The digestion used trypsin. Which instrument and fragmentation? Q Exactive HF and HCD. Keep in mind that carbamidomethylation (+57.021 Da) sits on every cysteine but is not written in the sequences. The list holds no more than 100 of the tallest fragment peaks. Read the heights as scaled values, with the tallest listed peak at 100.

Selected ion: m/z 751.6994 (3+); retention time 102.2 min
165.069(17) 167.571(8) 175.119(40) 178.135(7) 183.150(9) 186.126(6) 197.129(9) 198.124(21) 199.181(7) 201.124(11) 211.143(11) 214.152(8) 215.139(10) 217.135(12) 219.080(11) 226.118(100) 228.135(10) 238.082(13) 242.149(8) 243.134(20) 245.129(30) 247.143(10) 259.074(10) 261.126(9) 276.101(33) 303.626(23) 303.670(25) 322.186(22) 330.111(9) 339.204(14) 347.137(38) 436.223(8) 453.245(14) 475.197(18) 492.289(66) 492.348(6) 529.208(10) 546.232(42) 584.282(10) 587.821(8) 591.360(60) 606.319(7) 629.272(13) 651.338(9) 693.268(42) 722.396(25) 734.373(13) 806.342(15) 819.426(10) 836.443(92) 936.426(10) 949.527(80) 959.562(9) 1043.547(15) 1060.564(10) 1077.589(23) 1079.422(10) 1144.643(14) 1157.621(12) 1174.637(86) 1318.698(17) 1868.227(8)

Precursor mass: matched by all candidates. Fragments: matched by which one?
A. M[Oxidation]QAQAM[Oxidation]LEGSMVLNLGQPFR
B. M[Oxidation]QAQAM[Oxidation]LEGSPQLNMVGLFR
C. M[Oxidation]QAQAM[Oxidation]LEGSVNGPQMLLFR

B, namely M[Oxidation]QAQAM[Oxidation]LEGSPQLNMVGLFR. Totals of matched b and y ions: 11 for A, 17 for B and 11 for C.

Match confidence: 0.99
Peak identities: 175.119 y1, 198.124 int(PQ-28), 214.152 int(QL-28), 215.139 int(LE-28), 219.080 int(AM[Oxidation]), 226.118 int(PQ), 228.135 int(LN), 242.149 int(QL), 243.134 int(LE), 259.074 b2-17, 261.126 int(M[Oxidation]L), 276.101 b2, 322.186 y2, 330.111 b3-17, 339.204 int(PQL), 347.137 b3, 453.245 int(PQLN), 475.197 b4, 492.289 y4, 529.208 b5-17, 546.232 b5, 584.282 int(PQLNM), 587.821 y10^2+, 591.360 y5, 629.272 b6-64, 651.338 y12-17^2+, 693.268 b6, 722.396 y6, 806.342 b7, 819.426 y7-17, 836.443 y7, 949.527 y8, 1060.564 y9-17, 1077.589 y9, 1157.621 y10-17, 1174.637 y10, 1318.698 y12